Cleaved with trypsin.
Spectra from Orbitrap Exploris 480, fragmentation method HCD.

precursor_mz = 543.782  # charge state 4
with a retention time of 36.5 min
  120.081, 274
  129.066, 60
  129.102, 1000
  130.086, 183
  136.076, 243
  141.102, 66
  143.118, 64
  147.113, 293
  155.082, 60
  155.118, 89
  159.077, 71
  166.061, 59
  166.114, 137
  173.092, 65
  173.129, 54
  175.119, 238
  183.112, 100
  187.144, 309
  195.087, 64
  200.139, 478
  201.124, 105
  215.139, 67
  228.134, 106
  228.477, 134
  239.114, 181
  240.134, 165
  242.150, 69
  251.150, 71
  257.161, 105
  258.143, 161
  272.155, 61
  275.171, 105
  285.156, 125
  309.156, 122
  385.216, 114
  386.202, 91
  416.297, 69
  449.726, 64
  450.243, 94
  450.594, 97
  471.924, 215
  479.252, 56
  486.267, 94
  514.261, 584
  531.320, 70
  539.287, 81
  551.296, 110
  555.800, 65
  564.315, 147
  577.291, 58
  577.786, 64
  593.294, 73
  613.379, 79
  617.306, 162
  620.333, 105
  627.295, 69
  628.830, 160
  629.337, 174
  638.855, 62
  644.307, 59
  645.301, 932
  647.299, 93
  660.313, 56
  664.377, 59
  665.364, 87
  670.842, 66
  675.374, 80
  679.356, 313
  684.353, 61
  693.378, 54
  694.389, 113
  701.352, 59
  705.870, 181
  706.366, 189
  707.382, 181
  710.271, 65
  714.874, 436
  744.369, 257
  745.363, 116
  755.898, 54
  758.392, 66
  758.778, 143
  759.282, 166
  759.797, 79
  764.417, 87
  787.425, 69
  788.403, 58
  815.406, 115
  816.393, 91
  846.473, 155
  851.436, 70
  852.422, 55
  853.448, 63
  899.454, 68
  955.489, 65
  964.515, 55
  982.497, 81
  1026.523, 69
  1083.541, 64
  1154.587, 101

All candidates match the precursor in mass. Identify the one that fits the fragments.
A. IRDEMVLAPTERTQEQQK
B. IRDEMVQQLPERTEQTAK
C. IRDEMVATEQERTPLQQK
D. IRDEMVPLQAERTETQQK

Candidate C. Matched b and y ions per candidate: 9 for A, 7 for B, 11 for C and 8 for D.

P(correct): 0.99
What each peak is: y1 at 147.113, y2 at 275.171, y9^2 at 564.315, y10^2 at 628.830, y11^2 at 679.356, y12^2 at 714.874, b3 at 385.216, b4 at 514.261, b5 at 645.301, b6 at 744.369, b7 at 815.406, y1-H2O at 129.102, y1-NH3 at 130.086, y2-H2O at 257.161, y2-NH3 at 258.143, y3-NH3 at 386.202, y9-NH3^2 at 555.800, y11-NH3^2 at 670.842, y12-H2O^2 at 705.870, y12-NH3^2 at 706.366, y13-NH3^2 at 755.898, b5-H2O at 627.295, b8-H2O^2 at 449.726, a4 at 486.267, a5 at 617.306, y10^2 isotope at 629.337
Likely also present: NLASEKQQMGADGM[Oxidation]YDKLR [z=4] - y1 at 175.119, b2 at 228.134, y3 at 416.297, y4 at 531.320, y5 at 694.389, b8 at 899.454